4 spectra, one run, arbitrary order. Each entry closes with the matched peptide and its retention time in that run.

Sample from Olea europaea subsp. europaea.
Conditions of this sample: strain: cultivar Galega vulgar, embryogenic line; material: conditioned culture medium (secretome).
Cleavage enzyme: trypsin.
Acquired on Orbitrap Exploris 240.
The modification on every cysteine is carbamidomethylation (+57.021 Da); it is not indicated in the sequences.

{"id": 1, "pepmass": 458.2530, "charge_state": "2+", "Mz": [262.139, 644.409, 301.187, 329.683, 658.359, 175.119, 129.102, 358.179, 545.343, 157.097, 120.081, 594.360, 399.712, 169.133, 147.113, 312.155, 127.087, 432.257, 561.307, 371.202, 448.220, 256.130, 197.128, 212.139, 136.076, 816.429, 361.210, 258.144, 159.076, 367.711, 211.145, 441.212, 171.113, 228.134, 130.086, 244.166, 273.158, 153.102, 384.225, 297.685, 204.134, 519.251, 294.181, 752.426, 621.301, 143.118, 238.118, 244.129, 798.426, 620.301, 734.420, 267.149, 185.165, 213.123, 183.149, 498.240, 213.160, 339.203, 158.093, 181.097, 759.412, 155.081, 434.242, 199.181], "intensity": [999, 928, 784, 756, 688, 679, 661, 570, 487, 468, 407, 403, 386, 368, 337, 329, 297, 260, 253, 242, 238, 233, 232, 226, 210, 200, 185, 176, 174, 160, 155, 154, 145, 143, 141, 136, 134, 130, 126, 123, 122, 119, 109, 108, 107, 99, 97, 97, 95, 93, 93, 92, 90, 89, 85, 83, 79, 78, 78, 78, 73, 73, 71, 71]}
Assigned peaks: 147.113 [y1 +K]; 204.134 [y2 +G]; 301.187 [y3 +P]; 448.220 [y4 +M(ox)]; 561.307 [y5 +L]; 658.359 [y6 +P]; 329.683 [y6++]; 759.412 [y7 +T]; 816.429 [y8 +G]; 157.097 [b2 +VG]; 258.144 [b3 +T]; 130.086 [y1-NH3]; 384.225 [y4-CH4SO]; 594.360 [y6-CH4SO]; 297.685 [y6-CH4SO++]; 371.202 [y7-H2O++]; 752.426 [y8-CH4SO]; 399.712 [y8-H2O++]; 129.102 [a2]; 238.118 [GTP-H2O internal]; 256.130 [GTP internal]; 358.179 [PLM(ox) internal]
Assignment: VGTPLM(ox)PGK (confident)
Elution time: 21.6 minutes

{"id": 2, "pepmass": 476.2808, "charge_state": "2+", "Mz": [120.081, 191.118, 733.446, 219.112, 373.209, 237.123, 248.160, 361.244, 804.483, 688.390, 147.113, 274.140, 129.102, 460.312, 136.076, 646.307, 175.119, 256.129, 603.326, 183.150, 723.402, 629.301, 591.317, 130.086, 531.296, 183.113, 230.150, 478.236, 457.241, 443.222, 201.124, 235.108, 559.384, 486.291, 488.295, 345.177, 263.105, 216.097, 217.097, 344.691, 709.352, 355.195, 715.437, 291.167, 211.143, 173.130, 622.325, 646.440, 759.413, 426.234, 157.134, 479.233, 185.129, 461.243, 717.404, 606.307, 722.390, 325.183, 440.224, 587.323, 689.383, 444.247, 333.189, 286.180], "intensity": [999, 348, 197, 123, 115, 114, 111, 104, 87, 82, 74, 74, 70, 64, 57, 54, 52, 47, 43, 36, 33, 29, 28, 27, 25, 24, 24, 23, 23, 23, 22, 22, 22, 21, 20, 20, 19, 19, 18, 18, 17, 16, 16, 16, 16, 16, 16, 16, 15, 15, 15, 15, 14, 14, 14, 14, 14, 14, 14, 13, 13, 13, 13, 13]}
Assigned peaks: 147.113 [y1 +K]; 248.160 [y2 +T]; 361.244 [y3 +I]; 460.312 [y4 +V]; 559.384 [y5 +V]; 733.446 [y7 +SS]; 804.483 [y8 +A]; 219.112 [b2 +FA]; 591.317 [b6]; 129.102 [y1-H2O]; 130.086 [y1-NH3]; 230.150 [y2-H2O]; 715.437 [y7-H2O]; 191.118 [a2]; 256.129 [SSV-H2O internal]; 274.140 [SSV internal]; 345.177 [ASSV internal]; 373.209 [SSVV internal]; 120.081 [imm F]
Assignment: FASSVVITK (confident)
Elution time: 26.1 minutes

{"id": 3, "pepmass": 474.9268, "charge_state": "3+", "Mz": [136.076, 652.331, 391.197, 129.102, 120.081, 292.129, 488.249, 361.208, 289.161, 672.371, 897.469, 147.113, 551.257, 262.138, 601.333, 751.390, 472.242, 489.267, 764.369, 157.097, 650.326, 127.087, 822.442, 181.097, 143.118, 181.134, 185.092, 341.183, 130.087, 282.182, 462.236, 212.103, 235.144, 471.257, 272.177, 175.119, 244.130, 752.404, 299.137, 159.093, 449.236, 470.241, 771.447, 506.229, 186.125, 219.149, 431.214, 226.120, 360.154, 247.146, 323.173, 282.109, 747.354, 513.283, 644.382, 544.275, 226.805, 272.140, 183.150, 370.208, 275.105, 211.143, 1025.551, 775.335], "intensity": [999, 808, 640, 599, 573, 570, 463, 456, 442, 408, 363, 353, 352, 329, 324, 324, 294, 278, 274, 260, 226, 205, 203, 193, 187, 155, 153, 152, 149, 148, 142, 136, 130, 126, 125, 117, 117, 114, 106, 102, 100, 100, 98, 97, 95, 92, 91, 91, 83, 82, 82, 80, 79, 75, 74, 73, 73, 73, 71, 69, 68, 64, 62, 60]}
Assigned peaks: 147.113 [y1 +K]; 262.138 [y2 +D]; 361.208 [y3 +V]; 489.267 [y4 +Q]; 652.331 [y5 +Y]; 751.390 [y6 +V]; 822.442 [y7 +A]; 244.130 [b2 +KD]; 391.197 [b3 +F]; 488.249 [b4 +P]; 601.333 [b5 +L]; 672.371 [b6 +A]; 771.447 [b7 +V]; 129.102 [y1-H2O]; 130.087 [y1-NH3]; 471.257 [y4-H2O]; 472.242 [y4-NH3]; 226.120 [b2-H2O]; 470.241 [b4-H2O]; 183.150 [PL-CO internal]; 211.143 [PL internal]; 282.182 [PLA internal]; 292.129 [YQ internal]; 360.154 [DFP internal]; 462.236 [AVYQ internal]; 120.081 [imm F]; 136.076 [imm Y]
Assignment: KDFPLAVYQVDK (confident)
Elution time: 34.2 minutes

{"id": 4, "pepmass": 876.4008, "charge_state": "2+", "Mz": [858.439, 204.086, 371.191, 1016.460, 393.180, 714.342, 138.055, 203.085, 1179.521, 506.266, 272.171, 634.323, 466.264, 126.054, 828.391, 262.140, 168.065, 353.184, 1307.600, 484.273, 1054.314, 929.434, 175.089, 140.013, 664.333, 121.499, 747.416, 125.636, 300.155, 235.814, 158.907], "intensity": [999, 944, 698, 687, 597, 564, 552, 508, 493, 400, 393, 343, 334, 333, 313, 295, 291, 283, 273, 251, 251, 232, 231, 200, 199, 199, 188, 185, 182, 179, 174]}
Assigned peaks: 272.171 [y2 +PR]; 714.342 [y6]; 828.391 [y7 +N]; 929.434 [y8 +T]; 1016.460 [y9 +S]; 1179.521 [y10 +Y]; 1307.600 [y11 +Q]; 203.085 [b2 +AM]; 175.089 [a2]; 353.184 [LEQ-H2O internal]; 371.191 [LEQ internal]
Assignment: AMLEQYSTNPESEPR (confident)
Elution time: 28.7 minutes